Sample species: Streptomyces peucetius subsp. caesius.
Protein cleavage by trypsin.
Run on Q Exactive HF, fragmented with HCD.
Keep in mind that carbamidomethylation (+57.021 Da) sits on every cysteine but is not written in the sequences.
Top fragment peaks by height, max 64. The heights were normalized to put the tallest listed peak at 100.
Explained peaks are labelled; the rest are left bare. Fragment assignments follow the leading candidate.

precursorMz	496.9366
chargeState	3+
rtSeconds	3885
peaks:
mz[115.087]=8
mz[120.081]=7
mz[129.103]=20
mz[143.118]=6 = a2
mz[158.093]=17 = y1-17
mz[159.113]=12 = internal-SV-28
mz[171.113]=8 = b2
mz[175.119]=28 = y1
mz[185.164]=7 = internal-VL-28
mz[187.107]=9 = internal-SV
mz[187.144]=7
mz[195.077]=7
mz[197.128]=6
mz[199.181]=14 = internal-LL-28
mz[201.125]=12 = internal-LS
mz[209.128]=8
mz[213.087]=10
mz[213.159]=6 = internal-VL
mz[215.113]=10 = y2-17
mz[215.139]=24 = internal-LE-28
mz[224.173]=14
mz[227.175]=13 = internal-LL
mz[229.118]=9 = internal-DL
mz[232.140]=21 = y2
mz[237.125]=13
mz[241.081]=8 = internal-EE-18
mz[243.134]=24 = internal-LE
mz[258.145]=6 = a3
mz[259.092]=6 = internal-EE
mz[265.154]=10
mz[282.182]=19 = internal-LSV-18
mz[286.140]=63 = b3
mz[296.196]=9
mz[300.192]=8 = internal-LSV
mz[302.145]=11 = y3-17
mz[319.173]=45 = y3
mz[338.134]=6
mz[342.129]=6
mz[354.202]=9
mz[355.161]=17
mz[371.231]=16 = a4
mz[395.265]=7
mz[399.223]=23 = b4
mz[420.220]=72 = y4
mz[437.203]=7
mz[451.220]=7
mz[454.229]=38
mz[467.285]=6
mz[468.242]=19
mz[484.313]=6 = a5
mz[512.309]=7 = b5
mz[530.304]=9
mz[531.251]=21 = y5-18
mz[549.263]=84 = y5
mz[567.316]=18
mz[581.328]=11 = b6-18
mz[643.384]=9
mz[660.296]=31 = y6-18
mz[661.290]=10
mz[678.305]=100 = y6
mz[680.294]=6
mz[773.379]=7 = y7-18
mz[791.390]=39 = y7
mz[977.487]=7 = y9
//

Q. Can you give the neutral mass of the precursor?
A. 1487.788 Da, i.e. (m/z − 1.00728) × 3.

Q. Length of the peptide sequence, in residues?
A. Number of residues: 14.

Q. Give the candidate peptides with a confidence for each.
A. LGDLLSVLEETSGR
ID confidence: 0.99

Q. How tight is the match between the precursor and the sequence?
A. Calc. m/z 496.9350, error +3.2 ppm.

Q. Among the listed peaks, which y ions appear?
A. y1, y2, y3, y4, y5, y6, y7 and y9.

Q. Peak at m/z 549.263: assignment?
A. m/z 549.263 is labelled y5, which refers to the last 5 residues (ETSGR), charge 1+.

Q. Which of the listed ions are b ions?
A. b2, b3, b4 and b5.